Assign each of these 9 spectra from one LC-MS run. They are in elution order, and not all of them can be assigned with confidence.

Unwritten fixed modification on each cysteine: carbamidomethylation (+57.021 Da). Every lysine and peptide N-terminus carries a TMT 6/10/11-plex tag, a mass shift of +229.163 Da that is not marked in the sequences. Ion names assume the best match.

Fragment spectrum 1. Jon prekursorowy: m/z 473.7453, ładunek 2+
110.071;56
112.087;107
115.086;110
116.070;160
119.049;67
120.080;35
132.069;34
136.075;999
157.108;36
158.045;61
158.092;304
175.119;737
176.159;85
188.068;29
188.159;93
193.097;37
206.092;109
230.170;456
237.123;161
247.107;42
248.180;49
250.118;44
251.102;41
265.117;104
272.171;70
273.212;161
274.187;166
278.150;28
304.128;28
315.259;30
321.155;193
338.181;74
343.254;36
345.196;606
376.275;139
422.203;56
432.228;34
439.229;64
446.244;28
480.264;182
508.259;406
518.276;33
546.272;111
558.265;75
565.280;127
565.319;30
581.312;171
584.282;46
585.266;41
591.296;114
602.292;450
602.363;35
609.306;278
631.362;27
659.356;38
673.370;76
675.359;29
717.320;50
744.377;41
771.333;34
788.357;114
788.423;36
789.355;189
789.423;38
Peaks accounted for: -
Shortlist: no reliable match
Neutral mass: 945.476 Da

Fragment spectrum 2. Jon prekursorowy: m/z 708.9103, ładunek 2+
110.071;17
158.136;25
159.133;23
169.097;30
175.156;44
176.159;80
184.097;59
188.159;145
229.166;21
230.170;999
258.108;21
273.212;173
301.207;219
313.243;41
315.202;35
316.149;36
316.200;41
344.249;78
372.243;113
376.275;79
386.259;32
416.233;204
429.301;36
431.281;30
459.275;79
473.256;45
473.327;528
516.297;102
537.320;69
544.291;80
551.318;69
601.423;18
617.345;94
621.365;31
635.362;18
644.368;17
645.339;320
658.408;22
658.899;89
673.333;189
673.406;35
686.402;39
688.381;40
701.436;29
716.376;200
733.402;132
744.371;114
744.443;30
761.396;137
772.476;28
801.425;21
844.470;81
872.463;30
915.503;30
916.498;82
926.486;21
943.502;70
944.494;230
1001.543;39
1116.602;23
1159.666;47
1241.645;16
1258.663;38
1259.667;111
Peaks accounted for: -
Shortlist: unknown
Neutral mass: 1415.806 Da

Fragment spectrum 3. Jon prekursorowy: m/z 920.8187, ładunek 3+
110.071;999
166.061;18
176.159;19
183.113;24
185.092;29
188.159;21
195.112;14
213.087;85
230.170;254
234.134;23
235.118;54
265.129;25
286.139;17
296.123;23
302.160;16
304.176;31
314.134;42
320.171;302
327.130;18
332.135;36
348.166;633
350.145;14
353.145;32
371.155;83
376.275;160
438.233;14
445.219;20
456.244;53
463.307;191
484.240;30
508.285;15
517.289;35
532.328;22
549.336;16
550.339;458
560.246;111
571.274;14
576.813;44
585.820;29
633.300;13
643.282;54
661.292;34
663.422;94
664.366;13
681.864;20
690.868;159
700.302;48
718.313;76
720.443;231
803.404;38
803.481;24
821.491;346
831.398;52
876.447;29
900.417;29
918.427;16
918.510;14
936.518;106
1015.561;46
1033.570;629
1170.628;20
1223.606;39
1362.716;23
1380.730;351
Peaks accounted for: -
Shortlist: no reliable match
Neutral mass: 2759.434 Da

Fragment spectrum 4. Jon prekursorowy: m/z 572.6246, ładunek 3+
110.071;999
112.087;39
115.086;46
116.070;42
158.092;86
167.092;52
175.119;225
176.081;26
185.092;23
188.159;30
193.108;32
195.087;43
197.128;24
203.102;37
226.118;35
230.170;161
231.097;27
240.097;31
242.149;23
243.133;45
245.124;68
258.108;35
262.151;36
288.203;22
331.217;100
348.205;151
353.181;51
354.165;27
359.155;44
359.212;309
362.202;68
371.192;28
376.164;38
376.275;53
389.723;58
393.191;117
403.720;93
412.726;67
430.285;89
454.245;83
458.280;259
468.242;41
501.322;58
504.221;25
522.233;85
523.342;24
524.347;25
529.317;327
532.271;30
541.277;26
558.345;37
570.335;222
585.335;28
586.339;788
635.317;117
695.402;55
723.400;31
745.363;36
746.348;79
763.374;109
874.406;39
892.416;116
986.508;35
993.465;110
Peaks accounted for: -
Shortlist: none found
Neutral mass: 1714.852 Da

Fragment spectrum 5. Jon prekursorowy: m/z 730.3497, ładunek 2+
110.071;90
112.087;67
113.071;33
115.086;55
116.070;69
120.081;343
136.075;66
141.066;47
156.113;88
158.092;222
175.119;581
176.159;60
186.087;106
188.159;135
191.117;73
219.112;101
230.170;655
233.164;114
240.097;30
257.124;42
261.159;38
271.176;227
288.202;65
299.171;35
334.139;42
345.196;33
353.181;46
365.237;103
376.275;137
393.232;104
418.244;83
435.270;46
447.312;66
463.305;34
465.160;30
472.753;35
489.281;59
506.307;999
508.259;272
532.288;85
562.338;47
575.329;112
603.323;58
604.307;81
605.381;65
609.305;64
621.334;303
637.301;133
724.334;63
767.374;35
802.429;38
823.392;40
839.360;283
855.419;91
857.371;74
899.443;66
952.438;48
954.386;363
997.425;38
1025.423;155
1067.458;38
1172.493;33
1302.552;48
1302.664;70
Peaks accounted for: -
Shortlist: unassigned
Neutral mass: 1458.685 Da

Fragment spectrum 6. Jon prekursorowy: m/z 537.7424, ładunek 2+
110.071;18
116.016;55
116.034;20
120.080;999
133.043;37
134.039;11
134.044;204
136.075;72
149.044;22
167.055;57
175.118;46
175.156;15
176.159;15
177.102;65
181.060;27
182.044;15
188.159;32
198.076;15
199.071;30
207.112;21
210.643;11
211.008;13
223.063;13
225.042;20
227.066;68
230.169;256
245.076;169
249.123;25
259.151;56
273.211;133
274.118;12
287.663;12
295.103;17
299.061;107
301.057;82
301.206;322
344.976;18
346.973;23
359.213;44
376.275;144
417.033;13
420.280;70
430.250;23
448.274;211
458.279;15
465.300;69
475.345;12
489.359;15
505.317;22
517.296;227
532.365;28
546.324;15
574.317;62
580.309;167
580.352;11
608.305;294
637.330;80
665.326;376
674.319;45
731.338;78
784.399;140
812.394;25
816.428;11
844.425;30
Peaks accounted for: -
Shortlist: not identified
Neutral mass: 1073.470 Da

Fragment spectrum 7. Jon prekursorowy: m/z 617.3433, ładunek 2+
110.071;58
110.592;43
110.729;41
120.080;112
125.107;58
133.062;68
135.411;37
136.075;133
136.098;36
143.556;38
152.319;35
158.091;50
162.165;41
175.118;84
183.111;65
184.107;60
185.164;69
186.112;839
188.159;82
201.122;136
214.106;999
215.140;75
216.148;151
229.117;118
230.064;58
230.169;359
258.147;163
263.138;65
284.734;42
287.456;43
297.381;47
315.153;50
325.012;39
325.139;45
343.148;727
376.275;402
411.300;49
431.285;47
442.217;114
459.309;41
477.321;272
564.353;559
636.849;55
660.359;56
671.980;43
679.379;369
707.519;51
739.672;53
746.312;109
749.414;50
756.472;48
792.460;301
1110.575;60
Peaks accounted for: -
Shortlist: no peptide assigned
Neutral mass: 1232.672 Da

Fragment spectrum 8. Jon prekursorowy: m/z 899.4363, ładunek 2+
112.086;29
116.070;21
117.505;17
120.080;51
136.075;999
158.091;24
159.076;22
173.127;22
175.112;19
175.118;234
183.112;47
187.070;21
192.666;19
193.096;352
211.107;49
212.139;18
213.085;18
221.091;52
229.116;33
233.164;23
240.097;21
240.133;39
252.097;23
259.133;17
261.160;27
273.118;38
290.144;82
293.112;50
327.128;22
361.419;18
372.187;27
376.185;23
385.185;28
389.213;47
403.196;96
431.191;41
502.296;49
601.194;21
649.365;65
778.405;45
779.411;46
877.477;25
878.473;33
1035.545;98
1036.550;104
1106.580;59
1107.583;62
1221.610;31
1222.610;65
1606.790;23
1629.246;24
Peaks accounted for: -
Shortlist: none found
Neutral mass: 1796.858 Da

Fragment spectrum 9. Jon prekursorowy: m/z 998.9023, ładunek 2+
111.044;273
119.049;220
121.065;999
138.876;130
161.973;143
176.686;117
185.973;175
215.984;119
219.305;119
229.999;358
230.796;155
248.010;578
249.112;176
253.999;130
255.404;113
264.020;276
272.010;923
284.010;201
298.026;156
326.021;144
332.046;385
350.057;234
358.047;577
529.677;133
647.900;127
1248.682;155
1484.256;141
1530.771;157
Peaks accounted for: -
Shortlist: not identified
Neutral mass: 1995.790 Da

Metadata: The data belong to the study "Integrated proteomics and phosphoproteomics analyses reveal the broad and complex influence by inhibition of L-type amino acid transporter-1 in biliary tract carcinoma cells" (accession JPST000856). Sample origin: Homo sapiens. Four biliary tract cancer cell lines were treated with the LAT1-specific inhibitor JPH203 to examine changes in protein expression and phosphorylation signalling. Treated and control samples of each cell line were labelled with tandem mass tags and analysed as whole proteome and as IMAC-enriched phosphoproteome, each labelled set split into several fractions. Sample details: strain: KKU-213; material: biliary tract cancer cells; extract: whole proteome. Digestion of the proteins employed trypsin. Instrument = Q Exactive.